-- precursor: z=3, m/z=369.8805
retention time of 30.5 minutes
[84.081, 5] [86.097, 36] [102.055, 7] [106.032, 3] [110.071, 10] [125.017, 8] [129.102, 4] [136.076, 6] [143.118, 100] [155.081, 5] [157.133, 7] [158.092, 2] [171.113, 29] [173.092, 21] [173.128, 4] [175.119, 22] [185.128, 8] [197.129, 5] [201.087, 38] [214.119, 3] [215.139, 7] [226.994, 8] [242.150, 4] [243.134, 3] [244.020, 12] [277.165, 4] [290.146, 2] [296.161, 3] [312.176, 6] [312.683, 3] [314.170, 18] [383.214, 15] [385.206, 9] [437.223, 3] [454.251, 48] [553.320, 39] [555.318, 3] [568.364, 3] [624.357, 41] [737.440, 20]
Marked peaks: imm. L/I at 86.097 | imm. E at 102.055 | imm. H at 110.071 | a2 at 143.118 | internal-LA-CO at 157.133 | y1-NH3 at 158.092 | b2 at 171.113 | internal-AE-CO at 173.092 | y1 at 175.119 | internal-LA at 185.128 | internal-AE at 201.087 | internal-EL-CO at 215.139 | b3 at 242.150 | internal-EL at 243.134 | y5^2+ at 277.165 | internal-AEL-H2O at 296.161 | y2 at 312.176 | y6^2+ at 312.683 | internal-AEL at 314.170 | y3 at 383.214 | internal-AELA at 385.206 | y4-NH3 at 437.223 | y4 at 454.251 | y5 at 553.320 | b6 at 555.318 | y6 at 624.357 | y7 at 737.440
Best hit: AVAELAVAAHR 0.99
Modifications: none
Monoisotopic mass: 1106.6196 Da
Precursor error: +0.0 ppm
Share of listed intensity explained: 88%
Cleavages seen: 9 of 10
Organism: Amycolatopsis mediterranei
Observed mass: 1106.620 Da
Order not fixed by the main ion series: A1-V2

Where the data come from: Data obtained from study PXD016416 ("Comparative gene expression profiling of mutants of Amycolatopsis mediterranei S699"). Sample: Amycolatopsis mediterranei S699. Sample details: material: cells. Enzymatic digestion was performed using trypsin. MS/MS acquired on Q Exactive.